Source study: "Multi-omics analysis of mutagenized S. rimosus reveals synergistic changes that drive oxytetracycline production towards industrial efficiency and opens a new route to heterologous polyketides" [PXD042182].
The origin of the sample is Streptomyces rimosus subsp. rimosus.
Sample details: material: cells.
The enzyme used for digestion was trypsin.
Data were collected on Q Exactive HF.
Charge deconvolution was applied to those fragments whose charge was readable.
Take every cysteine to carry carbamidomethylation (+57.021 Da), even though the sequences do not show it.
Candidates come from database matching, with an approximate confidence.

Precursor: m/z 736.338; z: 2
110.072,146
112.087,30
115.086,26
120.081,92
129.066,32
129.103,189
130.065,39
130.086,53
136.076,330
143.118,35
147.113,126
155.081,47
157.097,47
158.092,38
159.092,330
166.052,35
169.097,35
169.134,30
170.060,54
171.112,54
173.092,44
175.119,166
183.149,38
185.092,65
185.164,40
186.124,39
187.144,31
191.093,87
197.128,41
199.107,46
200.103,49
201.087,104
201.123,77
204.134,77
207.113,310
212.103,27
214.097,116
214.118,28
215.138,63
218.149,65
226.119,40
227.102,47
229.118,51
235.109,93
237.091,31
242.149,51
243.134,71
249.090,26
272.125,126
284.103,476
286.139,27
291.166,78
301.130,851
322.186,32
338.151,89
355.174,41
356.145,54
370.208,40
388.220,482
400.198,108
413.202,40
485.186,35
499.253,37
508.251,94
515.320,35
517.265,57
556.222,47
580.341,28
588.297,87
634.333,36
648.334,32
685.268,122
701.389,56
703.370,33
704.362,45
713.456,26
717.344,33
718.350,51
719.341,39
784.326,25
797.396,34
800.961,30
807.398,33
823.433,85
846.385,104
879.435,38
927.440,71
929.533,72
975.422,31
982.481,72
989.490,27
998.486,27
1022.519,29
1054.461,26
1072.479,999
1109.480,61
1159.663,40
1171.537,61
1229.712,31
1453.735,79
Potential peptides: {"WNVPEEEAEPSGK": "99%"}
Elemental formula: C64H94N16O24
Calculated monoisotopic mass: 1470.6627 Da
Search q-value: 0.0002
Neutral mass: 1470.661 Da
Residues whose order the peaks leave open: W1-N2
Peak annotations:
y1-H2O: 129.103
y1-NH3: 130.086
y1: 147.113
internal PS-CO: 157.097
imm(W): 159.092
internal VP-CO: 169.134
internal EA-CO: 173.092
internal PS: 185.092
y2-H2O: 186.124
internal VP: 197.128
internal PE-CO: 199.107
internal EA: 201.087
y2: 204.134
internal NV: 214.118
internal PE: 227.102
b2-NH3: 284.103
y6-NH3++: 286.139
y3: 291.166
b2: 301.130
internal PEE: 356.145
y4-H2O: 370.208
y4: 388.220
b3: 400.198
internal PEEE: 485.186
y5-H2O: 499.253
y5: 517.265
internal PEEEA: 556.222
y6: 588.297
internal PEEEAE: 685.268
y7: 717.344
y8: 846.385
y9: 975.422
y10-H2O: 1054.461
y10: 1072.479
y11: 1171.537